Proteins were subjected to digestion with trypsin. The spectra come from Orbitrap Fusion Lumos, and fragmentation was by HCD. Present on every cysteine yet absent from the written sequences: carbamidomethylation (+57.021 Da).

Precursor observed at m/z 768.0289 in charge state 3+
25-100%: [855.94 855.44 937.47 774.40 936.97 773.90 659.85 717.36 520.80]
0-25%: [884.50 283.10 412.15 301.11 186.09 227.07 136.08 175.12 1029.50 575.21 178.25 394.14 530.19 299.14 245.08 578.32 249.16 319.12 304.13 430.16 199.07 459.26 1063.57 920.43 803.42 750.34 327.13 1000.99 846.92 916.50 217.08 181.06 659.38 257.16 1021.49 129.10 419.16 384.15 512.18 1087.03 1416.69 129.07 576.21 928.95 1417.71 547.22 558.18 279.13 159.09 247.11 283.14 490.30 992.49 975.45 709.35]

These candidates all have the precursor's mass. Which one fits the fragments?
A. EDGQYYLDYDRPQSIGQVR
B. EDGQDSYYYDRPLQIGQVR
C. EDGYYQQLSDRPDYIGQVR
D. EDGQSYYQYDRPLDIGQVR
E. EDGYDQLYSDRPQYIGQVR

A (EDGQYYLDYDRPQSIGQVR). A count of matched b and y ions gives 16 for A, 8 for B, 7 for C, 8 for D and 7 for E.

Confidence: near certain
What each peak is: 136.08 immonium Y | 175.12 y1+ | 186.09 internal GQ | 217.08 a2+ | 227.07 b2-H2O+ | 245.08 b2+ | 257.16 y2-NH3+ | 299.14 internal YY-CO | 301.11 internal DGQ | 327.13 internal YY | 412.15 b4-H2O+ | 430.16 b4+ | 459.26 y4+ | 520.80 y9++ | 575.21 b5-H2O+ | 578.32 y10++ | 659.38 y6+ | 659.85 y11++ | 717.36 y12++ | 773.90 y13++ | 774.40 y13++ isotope | 846.92 y14-NH3++ | 855.44 y14++ | 855.94 y14++ isotope | 884.50 y8+ | 936.97 y15++ | 937.47 y15++ isotope | 992.49 y16-NH3++ | 1000.99 y16++ | 1029.50 y17++ | 1087.03 y18++ | 1416.69 y12-NH3+